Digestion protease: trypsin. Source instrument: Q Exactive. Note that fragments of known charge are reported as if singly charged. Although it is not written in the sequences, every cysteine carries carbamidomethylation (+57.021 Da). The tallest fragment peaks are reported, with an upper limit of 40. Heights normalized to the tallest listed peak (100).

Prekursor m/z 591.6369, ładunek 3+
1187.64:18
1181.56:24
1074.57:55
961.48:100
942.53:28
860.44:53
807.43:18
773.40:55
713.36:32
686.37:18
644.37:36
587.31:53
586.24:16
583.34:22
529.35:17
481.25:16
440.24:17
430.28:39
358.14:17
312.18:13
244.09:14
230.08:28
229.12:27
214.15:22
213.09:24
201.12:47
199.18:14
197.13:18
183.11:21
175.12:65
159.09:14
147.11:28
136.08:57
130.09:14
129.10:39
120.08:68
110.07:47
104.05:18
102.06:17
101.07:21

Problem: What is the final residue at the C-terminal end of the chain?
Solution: R, that is, arginine.

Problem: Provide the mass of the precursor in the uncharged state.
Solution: 1771.889 Da; that is (m/z − 1.00728) times 3.

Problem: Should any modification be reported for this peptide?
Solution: Nope.

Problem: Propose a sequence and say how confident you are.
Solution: IDNDQLLTSSVFQHR (confident, 99%)

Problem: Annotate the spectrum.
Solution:
ion	m/z
Imm-Q	101.07
Imm-H	110.07
Imm-F	120.08
y_1	175.12
a_2	201.12
b_2	229.12
internal-DN	230.08
internal-DQ	244.09
y_2	312.18
internal-NDQ	358.14
y_3	440.24
y_8^2+	481.25
b_5	586.24
y_4	587.31
y_5	686.37
y_6	773.40
y_7	860.44
y_8	961.48
y_9	1074.57
y_10	1187.64

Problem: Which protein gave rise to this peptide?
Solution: Inactive carboxypeptidase-like protein X2 isoform X1 (aebp1b, F1RAC0), residues 411 to 425.

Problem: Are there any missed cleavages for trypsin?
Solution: Zero missed sites.

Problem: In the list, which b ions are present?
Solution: b2 and b5.